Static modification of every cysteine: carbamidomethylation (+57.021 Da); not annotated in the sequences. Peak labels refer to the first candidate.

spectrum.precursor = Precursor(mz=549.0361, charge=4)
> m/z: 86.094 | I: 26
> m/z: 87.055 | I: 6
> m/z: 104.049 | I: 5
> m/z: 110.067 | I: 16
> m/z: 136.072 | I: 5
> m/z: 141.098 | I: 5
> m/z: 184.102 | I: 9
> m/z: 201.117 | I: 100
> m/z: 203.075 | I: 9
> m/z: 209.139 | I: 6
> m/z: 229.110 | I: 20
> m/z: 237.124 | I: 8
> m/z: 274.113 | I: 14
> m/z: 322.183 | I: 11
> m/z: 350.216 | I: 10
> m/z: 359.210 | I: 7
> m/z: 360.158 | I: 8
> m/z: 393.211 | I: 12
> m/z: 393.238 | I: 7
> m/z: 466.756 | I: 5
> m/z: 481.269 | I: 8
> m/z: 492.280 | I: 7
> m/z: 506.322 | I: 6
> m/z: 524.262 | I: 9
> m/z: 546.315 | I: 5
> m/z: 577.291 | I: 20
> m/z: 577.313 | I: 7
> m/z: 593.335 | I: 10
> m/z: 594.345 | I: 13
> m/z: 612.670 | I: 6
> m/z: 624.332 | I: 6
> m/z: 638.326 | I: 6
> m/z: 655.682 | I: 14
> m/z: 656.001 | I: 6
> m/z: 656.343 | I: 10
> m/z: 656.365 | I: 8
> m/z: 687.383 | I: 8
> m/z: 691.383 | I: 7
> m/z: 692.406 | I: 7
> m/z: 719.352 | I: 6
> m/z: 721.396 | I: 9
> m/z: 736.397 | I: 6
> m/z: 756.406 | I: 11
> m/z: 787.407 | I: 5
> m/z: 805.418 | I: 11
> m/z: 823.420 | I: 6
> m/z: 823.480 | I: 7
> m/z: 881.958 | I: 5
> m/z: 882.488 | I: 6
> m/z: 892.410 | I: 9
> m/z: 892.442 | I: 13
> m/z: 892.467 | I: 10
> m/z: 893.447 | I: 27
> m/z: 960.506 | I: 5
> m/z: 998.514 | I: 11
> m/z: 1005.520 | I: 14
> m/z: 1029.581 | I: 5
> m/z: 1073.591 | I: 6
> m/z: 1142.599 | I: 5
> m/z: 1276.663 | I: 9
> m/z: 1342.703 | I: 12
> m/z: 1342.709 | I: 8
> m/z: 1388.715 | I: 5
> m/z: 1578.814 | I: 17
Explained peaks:
  577.291 y6
  805.418 y8
  892.442 y9
  1005.520 y10
  1142.599 y11
  1342.703 y13
  721.396 y14++
  481.269 y14+++
  1578.814 y15
  881.958 y17++
  655.682 y19+++
  229.110 b2
  360.158 b3
  1388.715 b13
  787.407 y8-H2O
  201.117 a2
  322.183 internal AIH
  350.216 internal IHV
  86.094 imm. L/I
  87.055 imm. N
Proposed sequence: DIMAAIHVLSHISDIGSNTAK
Match probability: 0.99
Other candidates: none
Molecular formula: C94H157N27O31S | Precursor mass error: -4.9 ppm | Explained intensity: 47% | Bonds covered: 11 of 20 | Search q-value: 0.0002 | Measured neutral mass: 2192.115 Da

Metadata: Experimental condition: organism: Helicobacter pylori. Protease for the digest: trypsin.